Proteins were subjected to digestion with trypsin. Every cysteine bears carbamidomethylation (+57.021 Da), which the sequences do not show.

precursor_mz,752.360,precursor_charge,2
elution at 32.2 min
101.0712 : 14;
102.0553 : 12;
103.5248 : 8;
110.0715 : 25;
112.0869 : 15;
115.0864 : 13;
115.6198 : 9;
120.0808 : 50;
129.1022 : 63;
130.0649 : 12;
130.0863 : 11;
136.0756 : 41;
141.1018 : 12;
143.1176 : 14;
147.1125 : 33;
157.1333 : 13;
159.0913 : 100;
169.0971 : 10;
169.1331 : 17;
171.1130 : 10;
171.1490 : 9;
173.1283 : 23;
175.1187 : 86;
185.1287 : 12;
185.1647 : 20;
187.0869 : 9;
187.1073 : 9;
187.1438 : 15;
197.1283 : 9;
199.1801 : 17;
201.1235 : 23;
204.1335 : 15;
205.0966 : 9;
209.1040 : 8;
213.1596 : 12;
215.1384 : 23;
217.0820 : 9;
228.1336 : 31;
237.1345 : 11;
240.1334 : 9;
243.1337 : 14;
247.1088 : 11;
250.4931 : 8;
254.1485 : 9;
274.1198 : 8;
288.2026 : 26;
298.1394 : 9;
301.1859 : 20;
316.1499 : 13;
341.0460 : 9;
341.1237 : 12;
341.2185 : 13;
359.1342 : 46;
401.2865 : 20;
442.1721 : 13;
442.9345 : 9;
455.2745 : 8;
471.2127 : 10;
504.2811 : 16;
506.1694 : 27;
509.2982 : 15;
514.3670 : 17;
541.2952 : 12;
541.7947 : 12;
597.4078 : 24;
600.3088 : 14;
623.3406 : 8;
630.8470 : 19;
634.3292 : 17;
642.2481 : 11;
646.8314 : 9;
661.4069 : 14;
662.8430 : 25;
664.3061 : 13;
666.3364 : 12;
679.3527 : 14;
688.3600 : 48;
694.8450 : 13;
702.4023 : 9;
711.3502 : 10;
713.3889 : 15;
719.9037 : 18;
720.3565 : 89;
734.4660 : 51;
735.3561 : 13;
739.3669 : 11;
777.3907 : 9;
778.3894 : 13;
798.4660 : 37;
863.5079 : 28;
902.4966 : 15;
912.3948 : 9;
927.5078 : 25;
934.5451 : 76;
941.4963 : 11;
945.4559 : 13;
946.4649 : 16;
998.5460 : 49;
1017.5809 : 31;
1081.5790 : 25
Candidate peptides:
1) DGWM[Oxidation]AEHM[Oxidation]LILR: 0.99
Formula: C65H102N18O19S2
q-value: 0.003
Neutral mass: 1502.705 Da
Order not fixed by the main ion series: none
Peak assignments:
ion	m/z
Imm-W	159.0913
p-CH4SO++	720.3565
y(1)+	175.1187
y(8)-CH4SO+	934.5451
y(6)-CH4SO+	734.4660
y(8)+	998.5460
b(3)+	359.1342
y(6)+	798.4660
y(7)-CH4SO+	863.5079
b(4)+	506.1694
y(2)+	288.2026
y(9)-CH4SO+	1081.5790
y(7)+	927.5078
Imm-H	110.0715
y(11)-CH4SO++	662.8430
y(5)-CH4SO+	597.4078
y(3)+	401.2865
y(4)+	514.3670
y(10)-CH4SO++	634.3292
Imm-R-NH3	112.0869
y(5)+	661.4069
b(4)-CH4SO+	442.1721
y(11)++	694.8450
y(10)++	666.3364
Imm-E	102.0553
b(3)-H2O+	341.1237
b(6)-CH4SO+	642.2481